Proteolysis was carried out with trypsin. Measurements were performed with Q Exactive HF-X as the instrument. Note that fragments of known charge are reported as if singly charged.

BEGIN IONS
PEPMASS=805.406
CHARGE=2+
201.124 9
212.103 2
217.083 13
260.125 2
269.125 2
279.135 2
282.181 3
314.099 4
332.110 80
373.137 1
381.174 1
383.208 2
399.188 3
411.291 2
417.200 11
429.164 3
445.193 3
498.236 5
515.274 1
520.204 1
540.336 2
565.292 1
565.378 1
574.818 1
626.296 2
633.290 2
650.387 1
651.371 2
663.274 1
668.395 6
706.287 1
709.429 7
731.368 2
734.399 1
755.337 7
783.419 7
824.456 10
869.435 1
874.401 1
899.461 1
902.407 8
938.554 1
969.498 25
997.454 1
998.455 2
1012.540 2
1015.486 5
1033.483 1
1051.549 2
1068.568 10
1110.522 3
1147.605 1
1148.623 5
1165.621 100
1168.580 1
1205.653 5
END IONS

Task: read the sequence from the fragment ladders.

The precursor ion (m/z 805.406, charge 2+) has a neutral mass of 1608.797 Da.

With water plus a proton (19.018) as the starting point, the y ladder from the C-terminus reads:
y? 411.291: +392.273 = a gap that this step does not resolve
y? 540.336: +129.045 = E
y? 668.395: +128.059 = Q
y? 783.419: +115.024 = D
y? 969.498: +186.079 = W
y? 1068.568: +99.070 = V
y? 1165.621: +97.053 = P
Step from the final y ion to the whole peptide (MH+): 444.18 = a gap that this step does not resolve

b ions in order from the N-terminus, measured from a proton (1.007):
b2 217.083: +216.076 = possibly C + L/I, or D + T, or E + S (order not shown)
b3 332.110: +115.027 = D
b4 445.193: +113.083 = L/I

These steps get as far as <216.076>DLPVWDQE<392.273>, leaving the gaps open. L stands for leucine or isoleucine, which have the same mass.

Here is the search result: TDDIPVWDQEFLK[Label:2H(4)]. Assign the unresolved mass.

TD accounts for the 216.076 gap (calc. 216.075).
FLK[Label:2H(4)] accounts for the 392.273 gap (calc. 392.273).
Peptide mass: 1608.797 Da (calculated).

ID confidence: firm
Ion assignments:
1165.621 → y9
332.110 → b3
969.498 → y7
217.083 → b2
417.200 → a4
1068.568 → y8
783.419 → y6
755.337 → internal-PVWDQE
668.395 → y5
498.236 → internal-PVWD
314.099 → b3-H2O
445.193 → b4
626.296 → internal-PVWDQ
540.336 → y4
1051.549 → y8-NH3
411.291 → y3
383.208 → y6-H2O++
651.371 → y5-NH3
1147.605 → y9-H2O
520.204 → internal-DQEF
650.387 → y5-H2O
373.137 → internal-DQE